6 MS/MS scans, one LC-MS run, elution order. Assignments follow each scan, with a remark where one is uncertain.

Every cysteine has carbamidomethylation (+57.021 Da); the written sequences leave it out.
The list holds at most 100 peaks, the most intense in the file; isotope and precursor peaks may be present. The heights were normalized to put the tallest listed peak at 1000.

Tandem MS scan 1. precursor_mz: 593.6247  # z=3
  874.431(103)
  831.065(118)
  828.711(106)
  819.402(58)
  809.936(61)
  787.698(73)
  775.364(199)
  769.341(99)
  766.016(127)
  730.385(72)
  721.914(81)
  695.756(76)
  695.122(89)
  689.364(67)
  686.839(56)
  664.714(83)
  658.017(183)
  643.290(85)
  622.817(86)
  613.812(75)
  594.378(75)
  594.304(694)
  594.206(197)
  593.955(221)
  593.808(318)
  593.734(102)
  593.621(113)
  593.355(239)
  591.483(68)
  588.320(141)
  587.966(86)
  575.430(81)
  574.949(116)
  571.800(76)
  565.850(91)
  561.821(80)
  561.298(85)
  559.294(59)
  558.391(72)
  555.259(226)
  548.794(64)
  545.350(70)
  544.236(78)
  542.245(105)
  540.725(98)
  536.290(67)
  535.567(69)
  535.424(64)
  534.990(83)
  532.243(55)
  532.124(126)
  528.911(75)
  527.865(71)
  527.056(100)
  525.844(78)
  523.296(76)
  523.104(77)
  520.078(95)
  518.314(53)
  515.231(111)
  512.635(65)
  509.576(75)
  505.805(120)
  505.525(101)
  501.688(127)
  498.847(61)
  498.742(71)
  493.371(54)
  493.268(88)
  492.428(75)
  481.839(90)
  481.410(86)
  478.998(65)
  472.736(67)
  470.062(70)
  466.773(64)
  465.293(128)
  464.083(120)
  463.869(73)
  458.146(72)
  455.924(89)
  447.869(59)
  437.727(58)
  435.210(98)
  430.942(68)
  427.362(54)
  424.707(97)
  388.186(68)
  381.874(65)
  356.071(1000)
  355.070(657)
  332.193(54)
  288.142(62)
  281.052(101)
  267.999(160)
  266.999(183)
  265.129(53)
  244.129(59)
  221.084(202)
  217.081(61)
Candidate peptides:
1) DKYEPAAVSEQGDK(gg)K: tentative
2) DKYEPAAVSEQGDKK(gg): speculative
Labelled peaks (best match): b2 (244.129), b7²⁺ (388.186), y4 (561.298), precursor³⁺ (593.621), precursor³⁺ iso1 (593.955), y11-NH3²⁺ (613.812), y12²⁺ (686.839), y5 (689.364), b7 (775.364), b8 (874.431)

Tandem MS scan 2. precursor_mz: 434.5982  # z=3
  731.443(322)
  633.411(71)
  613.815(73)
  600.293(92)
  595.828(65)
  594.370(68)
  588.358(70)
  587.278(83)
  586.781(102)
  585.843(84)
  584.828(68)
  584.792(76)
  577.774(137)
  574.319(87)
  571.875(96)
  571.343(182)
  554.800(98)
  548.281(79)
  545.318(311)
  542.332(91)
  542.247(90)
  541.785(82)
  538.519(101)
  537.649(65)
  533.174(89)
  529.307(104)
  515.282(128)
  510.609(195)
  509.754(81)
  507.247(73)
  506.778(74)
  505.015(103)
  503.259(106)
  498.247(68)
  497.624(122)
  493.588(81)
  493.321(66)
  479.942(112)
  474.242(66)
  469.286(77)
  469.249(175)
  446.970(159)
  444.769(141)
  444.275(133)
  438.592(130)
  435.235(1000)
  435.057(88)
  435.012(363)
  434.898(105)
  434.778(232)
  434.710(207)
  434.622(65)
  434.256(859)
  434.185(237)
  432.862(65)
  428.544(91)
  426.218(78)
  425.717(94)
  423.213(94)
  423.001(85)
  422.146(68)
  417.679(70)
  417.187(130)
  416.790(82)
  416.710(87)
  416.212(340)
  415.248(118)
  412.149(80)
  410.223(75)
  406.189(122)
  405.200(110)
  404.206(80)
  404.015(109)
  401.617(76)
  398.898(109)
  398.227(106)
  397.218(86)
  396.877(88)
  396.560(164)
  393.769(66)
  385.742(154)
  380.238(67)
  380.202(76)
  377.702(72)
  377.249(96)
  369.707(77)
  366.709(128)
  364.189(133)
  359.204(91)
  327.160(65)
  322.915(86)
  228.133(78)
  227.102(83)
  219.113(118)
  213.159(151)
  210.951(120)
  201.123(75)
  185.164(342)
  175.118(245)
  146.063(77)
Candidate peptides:
1) LVTTGVLKQTK(gg): fair
Labelled peaks: a2 (185.164), b2 (213.159), b4 (415.248), y7²⁺ (444.275), y9²⁺ (545.318), b6 (571.343), y10-H2O²⁺ (585.843), y5 (731.443)

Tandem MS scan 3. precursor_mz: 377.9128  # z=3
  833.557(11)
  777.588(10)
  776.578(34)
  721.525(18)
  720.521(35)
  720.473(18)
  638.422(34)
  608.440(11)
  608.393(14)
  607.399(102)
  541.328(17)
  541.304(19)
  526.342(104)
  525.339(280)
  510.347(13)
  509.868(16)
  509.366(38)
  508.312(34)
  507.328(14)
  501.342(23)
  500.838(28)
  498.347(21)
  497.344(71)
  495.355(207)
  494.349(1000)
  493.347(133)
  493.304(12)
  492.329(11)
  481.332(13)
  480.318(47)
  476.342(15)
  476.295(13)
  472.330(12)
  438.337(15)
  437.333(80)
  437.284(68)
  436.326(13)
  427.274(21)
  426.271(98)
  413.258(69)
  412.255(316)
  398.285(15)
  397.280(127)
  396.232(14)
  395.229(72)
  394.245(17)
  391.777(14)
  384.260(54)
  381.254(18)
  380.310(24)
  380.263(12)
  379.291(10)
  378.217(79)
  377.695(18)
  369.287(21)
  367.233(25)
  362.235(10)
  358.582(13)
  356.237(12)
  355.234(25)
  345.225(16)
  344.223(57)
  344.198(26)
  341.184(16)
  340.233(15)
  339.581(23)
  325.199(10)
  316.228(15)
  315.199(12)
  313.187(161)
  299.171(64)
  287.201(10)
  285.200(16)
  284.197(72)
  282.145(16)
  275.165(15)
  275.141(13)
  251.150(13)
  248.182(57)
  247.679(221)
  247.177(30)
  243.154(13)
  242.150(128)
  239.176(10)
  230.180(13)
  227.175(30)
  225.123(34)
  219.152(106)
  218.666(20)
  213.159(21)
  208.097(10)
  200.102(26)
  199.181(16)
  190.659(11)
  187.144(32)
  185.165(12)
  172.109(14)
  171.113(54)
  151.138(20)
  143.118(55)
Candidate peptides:
1) ALNLIGKKFK: good
Labelled peaks: b3-NH3 (282.145), internal LIG (284.197), internal LIG iso1 (285.200), b3 (299.171), a4 (384.260), b4-H2O (394.245), b4-NH3 (395.229), b4-NH3 iso1 (396.232), b4 (412.255), b4 iso1 (413.258), b9²⁺ (493.304), a5 (497.344), a5 iso1 (498.347), b5-H2O (507.328), b5-NH3 (508.312), b5 (525.339), b5 iso1 (526.342), y5 (607.399), y6 (720.473), y7 (833.557)

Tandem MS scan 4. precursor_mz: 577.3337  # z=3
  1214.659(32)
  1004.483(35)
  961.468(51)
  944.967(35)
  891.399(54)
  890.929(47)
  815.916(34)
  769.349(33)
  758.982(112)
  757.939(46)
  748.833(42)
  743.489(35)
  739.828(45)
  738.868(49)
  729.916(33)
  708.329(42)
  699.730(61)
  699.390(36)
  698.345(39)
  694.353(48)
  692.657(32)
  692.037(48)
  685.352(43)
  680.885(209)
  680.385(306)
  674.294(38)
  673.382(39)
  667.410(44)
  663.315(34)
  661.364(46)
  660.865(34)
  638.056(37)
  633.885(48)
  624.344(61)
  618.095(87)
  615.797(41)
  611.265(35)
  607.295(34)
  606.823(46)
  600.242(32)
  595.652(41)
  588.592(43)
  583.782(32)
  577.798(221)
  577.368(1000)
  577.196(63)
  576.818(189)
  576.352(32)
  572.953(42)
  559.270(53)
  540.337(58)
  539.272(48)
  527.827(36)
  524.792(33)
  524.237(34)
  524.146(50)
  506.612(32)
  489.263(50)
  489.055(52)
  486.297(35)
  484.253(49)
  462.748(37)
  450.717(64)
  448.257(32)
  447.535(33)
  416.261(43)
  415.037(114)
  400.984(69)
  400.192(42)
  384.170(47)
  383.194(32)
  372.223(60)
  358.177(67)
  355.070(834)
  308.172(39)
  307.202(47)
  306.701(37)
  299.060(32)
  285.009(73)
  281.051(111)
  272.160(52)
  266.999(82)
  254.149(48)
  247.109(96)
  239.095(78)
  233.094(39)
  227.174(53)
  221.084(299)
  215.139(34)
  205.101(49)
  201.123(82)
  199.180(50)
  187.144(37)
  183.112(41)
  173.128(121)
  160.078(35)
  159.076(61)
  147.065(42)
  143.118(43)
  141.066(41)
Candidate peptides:
1) VTAVPTLLKYGTPQK(gg): good
Labelled peaks: a2 (173.128), b2-H2O (183.112), b2 (201.123), b3-H2O (254.149), b3 (272.160), y8²⁺ (524.792), y11²⁺ (680.385), y11²⁺ iso1 (680.885), y12²⁺ (729.916)

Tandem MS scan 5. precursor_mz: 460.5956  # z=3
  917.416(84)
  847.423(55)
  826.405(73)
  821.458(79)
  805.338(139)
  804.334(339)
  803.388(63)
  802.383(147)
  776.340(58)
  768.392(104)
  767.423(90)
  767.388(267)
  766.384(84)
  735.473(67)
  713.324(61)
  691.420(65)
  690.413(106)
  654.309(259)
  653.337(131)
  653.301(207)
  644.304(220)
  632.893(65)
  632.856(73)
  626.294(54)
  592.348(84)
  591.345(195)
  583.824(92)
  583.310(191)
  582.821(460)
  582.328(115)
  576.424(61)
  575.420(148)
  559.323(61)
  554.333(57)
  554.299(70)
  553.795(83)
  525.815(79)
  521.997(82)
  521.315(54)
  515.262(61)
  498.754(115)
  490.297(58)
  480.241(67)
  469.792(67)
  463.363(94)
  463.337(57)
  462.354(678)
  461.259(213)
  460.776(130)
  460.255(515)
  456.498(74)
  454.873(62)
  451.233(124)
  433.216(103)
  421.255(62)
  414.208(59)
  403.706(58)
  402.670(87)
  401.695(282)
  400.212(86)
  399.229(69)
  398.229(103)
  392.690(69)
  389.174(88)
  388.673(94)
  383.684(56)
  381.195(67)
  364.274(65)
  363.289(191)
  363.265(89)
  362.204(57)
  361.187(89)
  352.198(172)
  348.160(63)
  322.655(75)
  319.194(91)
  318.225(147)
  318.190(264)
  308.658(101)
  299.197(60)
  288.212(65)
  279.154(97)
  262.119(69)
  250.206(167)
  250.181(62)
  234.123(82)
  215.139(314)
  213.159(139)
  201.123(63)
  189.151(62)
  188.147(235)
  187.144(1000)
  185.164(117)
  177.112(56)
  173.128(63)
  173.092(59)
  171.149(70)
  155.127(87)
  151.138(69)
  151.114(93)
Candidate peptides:
1) NFVVVMVTK(gg)TK: tentative
2) NFVVVMVTKTK(gg): speculative
Labelled peaks (best match): a2 (234.123), b2 (262.119), b3 (361.187), y3 (490.297), b5 (559.323), y4 (591.345), y4 iso1 (592.348), y5 (690.413), y5 iso1 (691.420), y6 (821.458)

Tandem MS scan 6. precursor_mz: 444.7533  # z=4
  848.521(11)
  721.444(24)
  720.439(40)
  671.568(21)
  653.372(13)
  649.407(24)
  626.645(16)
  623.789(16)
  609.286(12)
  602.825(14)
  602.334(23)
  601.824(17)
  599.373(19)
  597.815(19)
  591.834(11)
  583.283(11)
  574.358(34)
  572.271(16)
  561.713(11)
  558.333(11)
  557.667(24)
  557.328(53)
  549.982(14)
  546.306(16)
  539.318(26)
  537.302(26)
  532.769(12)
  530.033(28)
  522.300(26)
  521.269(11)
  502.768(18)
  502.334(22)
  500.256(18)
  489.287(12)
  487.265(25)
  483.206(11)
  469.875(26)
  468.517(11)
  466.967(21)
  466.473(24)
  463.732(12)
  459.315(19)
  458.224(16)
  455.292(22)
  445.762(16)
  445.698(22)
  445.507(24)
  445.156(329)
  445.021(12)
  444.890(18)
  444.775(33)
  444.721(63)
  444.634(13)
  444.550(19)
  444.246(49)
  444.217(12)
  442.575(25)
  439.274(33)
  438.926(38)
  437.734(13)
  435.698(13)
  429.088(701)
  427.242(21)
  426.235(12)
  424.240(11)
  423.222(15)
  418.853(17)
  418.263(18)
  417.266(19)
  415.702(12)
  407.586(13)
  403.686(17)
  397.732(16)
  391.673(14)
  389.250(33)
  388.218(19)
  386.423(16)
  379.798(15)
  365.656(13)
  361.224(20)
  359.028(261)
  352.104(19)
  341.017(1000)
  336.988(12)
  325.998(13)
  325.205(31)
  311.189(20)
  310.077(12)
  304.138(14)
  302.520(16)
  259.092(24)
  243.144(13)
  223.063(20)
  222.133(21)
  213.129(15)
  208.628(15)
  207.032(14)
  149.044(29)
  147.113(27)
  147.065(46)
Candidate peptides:
1) KVESLQEEIAFLKK(gg): tentative
2) KVESLQEEIAFLK(gg)K: tentative
Labelled peaks (best match): y1-H2O (243.144), y4²⁺ (325.205), y2 (389.250), y6²⁺ (417.266), b4-H2O (426.235), y3 (502.334), y8-H2O²⁺ (537.302), b5-H2O (539.318), y8²⁺ (546.306), b5 (557.328), b5 iso1 (558.333), y9-NH3²⁺ (601.824), y4 (649.407), y5 (720.439), y5 iso1 (721.444)

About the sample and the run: Sample species: Homo sapiens. Cell lysis in urea, trypsin or Lys-C digestion (S-Trap), optional Ke-GG antibody enrichment of ubiquitin remnant peptides or high-pH StageTip fractionation; nanoLC C18 120 min gradient on Orbitrap Fusion Lumos, DDA with 500K MS1 for NeuCode quantification. Conditions of this sample: treatment: vehicle (DMSO). The proteins were cleaved with trypsin. Instrument: Orbitrap Fusion Lumos, HCD.